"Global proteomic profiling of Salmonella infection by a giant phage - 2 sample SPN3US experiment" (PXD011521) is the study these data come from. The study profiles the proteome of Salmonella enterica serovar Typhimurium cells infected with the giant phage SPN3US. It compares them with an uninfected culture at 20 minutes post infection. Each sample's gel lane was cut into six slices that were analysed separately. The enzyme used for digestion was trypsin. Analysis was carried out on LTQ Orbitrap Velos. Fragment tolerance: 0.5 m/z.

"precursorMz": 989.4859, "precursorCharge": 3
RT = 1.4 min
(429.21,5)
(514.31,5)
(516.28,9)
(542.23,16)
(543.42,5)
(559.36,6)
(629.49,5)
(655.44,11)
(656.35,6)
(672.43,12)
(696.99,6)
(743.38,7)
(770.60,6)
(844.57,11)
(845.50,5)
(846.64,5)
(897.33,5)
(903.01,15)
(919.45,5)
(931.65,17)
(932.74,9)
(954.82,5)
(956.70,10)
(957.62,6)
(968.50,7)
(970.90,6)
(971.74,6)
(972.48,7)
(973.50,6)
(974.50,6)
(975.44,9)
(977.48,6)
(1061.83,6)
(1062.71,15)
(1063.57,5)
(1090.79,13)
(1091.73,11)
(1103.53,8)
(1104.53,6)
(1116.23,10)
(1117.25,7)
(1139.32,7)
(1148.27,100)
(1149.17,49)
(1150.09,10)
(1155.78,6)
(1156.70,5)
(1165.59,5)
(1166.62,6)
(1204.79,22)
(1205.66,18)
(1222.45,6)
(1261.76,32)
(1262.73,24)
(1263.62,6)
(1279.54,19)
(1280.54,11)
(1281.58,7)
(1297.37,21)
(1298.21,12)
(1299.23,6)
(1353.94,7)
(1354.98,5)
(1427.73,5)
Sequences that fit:
1. LLSDVEGEKIDEVFIGSC[+57.0215]MTNIGHFR 0.55
2. LLSDVQGEKIDEVFIGSC[+57.0215]MTNIGHFR selected as M+1 0.30
The fragments do not clearly separate these candidates.
Measured neutral mass: 2965.436 Da
Ions assigned, assuming the first:
429.21: b4
516.28: y4
696.99: y12^2
743.38: y6
844.57: y7 or b15^2
931.65: b25^3
975.44: y8
1062.71: y18^2
1103.53: b20-H2O^2
1155.78: y20^2
1222.45: y10
1279.54: y11
1280.54: y11 M+1
1427.73: b13